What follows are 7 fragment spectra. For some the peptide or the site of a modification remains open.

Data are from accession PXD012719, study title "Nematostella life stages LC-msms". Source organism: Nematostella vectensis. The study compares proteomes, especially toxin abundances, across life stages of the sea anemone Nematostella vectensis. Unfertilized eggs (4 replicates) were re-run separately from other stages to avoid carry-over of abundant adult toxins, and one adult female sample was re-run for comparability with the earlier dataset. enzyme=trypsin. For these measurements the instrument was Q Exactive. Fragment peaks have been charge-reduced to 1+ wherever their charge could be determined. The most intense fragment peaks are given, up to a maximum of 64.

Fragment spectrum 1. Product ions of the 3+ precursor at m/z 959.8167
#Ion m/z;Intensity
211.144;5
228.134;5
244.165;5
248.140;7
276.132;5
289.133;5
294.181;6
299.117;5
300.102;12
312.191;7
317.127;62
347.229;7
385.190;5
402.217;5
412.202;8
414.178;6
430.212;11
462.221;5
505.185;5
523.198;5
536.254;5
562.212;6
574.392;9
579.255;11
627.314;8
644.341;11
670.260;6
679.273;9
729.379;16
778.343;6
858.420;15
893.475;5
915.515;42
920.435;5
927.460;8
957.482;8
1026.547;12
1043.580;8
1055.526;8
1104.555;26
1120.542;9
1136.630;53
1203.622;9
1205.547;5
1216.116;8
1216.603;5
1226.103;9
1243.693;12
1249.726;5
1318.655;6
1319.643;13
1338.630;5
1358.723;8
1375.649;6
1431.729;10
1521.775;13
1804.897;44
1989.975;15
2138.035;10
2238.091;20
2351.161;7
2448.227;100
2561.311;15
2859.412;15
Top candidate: QGMLPLTFANPADYDSIQPEDKVSLK
Estimated probability: 0.75
Annotation: 211.144 = LP internal | 289.133 = a3 | 294.181 = PLT-H2O internal | 299.117 = b3-H2O | 300.102 = b3-NH3 | 312.191 = PLT internal | 317.127 = b3 | 347.229 = y3 | 402.217 = a4 | 412.202 = b4-H2O | 430.212 = b4 | 562.212 = PADYD internal | 574.392 = y5 | 644.341 = PLTFAN internal | 915.515 = y8 | 1026.547 = y9-NH3 | 1043.580 = y9 | 1055.526 = b10-H2O | 1243.693 = y11 | 1358.723 = y12 | 1521.775 = y13 | 1804.897 = y16 | 1989.975 = y18 | 2238.091 = y20 | 2351.161 = y21 | 2448.227 = y22 | 2561.311 = y23

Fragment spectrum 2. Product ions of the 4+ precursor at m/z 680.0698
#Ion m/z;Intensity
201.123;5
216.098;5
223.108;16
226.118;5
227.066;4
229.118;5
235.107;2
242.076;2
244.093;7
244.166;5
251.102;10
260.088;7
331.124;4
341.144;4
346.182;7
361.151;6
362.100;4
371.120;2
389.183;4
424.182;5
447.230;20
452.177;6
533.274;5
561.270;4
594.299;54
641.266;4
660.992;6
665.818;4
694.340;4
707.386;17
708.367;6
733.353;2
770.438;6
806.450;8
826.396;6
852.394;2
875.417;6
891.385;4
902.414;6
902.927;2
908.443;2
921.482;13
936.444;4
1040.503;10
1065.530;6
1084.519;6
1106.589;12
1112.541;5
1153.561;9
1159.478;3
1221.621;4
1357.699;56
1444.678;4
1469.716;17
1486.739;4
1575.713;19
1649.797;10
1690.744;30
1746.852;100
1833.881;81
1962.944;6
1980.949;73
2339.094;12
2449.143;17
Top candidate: YSQDGSVFSPYQHN[Deamidated]GKDVIFTGNR
Estimated probability: 0.99
Modified residues: deamidation on N14; Calculated mass: 2716.2518 Da
Annotation: 216.098 = SQ internal | 223.108 = a2 | 235.107 = FS internal | 242.076 = DGS-H2O internal | 244.093 = QD internal | 251.102 = b2 | 260.088 = DGS internal | 331.124 = SQD internal | 346.182 = y3 | 361.151 = b3-H2O | 389.183 = PYQ internal | 447.230 = y4 | 594.299 = y5 | 641.266 = PYQHN[Deamidated] internal | 660.992 = y17^3 | 707.386 = y6 | 806.450 = y7 | 908.443 = y16-H2O^2 | 921.482 = y8 | 1040.503 = y18^2 | 1106.589 = y10 | 1112.541 = y20^2 | 1221.621 = y11 | 1469.716 = y13-NH3 | 1486.739 = y13 | 1649.797 = y14 | 1746.852 = y15 | 1833.881 = y16 | 1962.944 = y17-H2O | 1980.949 = y17 | 2339.094 = y21 | 2449.143 = y22-H2O

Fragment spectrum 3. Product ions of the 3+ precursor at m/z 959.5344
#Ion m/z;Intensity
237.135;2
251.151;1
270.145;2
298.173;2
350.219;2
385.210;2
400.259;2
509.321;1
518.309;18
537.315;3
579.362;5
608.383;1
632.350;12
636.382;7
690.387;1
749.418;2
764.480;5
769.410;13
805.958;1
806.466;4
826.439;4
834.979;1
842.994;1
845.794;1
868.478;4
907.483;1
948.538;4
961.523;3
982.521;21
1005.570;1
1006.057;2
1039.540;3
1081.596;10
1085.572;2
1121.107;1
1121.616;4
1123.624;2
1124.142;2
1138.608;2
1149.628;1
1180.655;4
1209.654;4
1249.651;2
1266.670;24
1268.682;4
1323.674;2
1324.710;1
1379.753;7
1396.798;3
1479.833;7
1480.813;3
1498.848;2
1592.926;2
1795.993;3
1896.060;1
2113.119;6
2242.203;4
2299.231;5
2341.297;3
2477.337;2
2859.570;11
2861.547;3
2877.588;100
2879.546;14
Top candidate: [Carbamidomethyl]-TKLHVKPSISTFTLGQVNVHNPFVR
Estimated probability: 0.60
Other candidates: TK[Carbamidomethyl]LHVKPSISTFTLGQVNVHNPFVR (prob. 0.10)
Annotation, taking the likeliest candidate: 237.135 = HV internal | 251.151 = LH internal | 270.145 = b2-NH3 | 298.173 = PSI internal | 350.219 = LHV internal | 385.210 = y6^2 | 400.259 = b3 | 509.321 = a4 | 518.309 = y4 | 537.315 = b4 | 632.350 = y5 | 636.382 = b5 | 690.387 = y12^2 | 749.418 = b13^2 | 764.480 = b6 | 769.410 = y6 | 805.958 = b14^2 | 868.478 = y7 | 982.521 = y8 | 1081.596 = y9 | 1121.107 = y20^2 | 1209.654 = y10 | 1249.651 = y11-NH3 | 1266.670 = y11 | 1379.753 = y12 | 1396.798 = b12 | 1479.833 = b13-H2O | 1480.813 = y13 | 1592.926 = b14-H2O | 1795.993 = b16 | 2113.119 = y19 | 2341.297 = b21-H2O | 2477.337 = y22

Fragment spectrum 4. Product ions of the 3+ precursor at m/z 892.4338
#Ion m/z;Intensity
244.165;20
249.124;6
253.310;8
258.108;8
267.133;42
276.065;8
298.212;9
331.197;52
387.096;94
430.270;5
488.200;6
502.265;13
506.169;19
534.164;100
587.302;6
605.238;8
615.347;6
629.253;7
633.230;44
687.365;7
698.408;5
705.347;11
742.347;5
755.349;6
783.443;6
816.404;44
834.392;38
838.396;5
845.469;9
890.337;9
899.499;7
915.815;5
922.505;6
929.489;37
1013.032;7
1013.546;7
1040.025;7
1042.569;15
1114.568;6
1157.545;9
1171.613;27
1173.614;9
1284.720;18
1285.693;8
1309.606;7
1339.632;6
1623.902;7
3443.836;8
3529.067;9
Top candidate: C[Carbamidomethyl]DQ[Ammonia-loss]FVQEYGPALIEILEQEVSPK
Estimated probability: 0.75
Annotation: 244.165 = y2 | 258.108 = QE internal | 276.065 = b2 | 298.212 = ALI internal | 331.197 = y3 | 387.096 = b3 | 430.270 = y4 | 506.169 = a4 | 534.164 = b4 | 605.238 = a5 | 633.230 = b5 | 687.365 = y6 | 783.443 = y14^2 | 816.404 = y7 | 890.337 = b7 | 929.489 = y8 | 1013.032 = y18-H2O^2 | 1042.569 = y9 | 1171.613 = y10 | 1284.720 = y11

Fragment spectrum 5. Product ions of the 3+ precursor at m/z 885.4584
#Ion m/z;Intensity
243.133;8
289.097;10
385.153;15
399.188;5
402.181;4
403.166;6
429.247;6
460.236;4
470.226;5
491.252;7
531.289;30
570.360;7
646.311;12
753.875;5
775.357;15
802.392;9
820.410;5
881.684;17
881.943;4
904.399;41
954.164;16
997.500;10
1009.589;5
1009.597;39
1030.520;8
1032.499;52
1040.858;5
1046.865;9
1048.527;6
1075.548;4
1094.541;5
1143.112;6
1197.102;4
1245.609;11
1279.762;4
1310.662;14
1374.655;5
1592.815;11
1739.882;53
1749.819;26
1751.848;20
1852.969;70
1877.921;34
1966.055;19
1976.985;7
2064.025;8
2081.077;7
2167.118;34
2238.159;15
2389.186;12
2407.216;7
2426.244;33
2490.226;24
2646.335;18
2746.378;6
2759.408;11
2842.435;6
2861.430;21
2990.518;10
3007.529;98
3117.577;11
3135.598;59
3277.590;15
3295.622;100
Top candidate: DISTASNIIFSNGN[Ammonia-loss]LDPWRPGGVLK
Estimated probability: 0.30
Other candidates: DISTASNIIFSN[Ammonia-loss]GNLDPWRPGGVLK (prob. 0.10)
Annotation, taking the likeliest candidate: 399.188 = b4-H2O | 470.226 = b5-H2O | 570.360 = y6 | 802.392 = b8 | 1009.597 = y9 | 1075.548 = y20-NH3^2 | 1245.609 = b12-H2O | 1592.815 = y15 | 1739.882 = y16 | 1852.969 = y17 | 1966.055 = y18 | 2167.118 = y20 | 2238.159 = y21 | 2426.244 = y23 | 2490.226 = b24-H2O

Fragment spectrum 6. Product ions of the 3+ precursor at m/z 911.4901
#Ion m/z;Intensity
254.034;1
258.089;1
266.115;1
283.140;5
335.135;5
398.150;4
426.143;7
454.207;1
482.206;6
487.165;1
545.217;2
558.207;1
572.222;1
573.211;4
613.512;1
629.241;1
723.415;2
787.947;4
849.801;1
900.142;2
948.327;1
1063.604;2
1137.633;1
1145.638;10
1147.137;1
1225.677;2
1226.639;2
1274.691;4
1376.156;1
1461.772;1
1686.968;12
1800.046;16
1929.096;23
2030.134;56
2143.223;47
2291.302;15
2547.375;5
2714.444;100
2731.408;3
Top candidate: QGPC[Carbamidomethyl]FLTELIQTIFTEQRPK[Carbamidomethyl]IR
Estimated probability: 0.35
Annotation: 258.089 = PC[Carbamidomethyl] internal | 266.115 = b3-NH3 | 283.140 = b3 | 426.143 = b4-NH3 | 572.222 = b5-H2O | 573.211 = b5-NH3 | 723.415 = y11^2 | 849.801 = y20^3 | 1063.604 = y17-NH3^2 | 1145.638 = y18^2 | 1225.677 = y19^2 | 1686.968 = y13 | 1800.046 = y14 | 1929.096 = y15 | 2030.134 = y16 | 2143.223 = y17 | 2547.375 = y20

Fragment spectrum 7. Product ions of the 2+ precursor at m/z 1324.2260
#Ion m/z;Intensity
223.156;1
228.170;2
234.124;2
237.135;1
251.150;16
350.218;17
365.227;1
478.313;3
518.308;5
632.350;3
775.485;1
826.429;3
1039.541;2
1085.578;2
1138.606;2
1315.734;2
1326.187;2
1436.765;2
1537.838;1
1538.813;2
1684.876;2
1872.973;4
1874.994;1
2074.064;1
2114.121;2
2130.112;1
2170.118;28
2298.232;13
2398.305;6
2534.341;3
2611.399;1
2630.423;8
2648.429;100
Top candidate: LHVKPSISTFTLGQVNVH[Carbamidomethyl]NPFVR
Estimated probability: 0.90
Modified residues: carbamidomethylation on H18; Calculated mass: 2646.4394 Da
Annotation: 223.156 = a2 | 228.170 = VK internal | 237.135 = HV internal | 251.150 = b2 | 350.218 = b3 | 365.227 = HVK internal | 478.313 = b4 | 518.308 = y4 | 632.350 = y5 | 775.485 = b7 | 826.429 = y6 | 1039.541 = y8 | 1085.578 = y19^2 | 1138.606 = y9 | 1315.734 = prec-NH3^2 | 1436.765 = y12 | 1537.838 = y13 | 1684.876 = y14 | 1872.973 = y16 | 2130.112 = b19 | 2170.118 = y19 | 2298.232 = y20 | 2534.341 = y22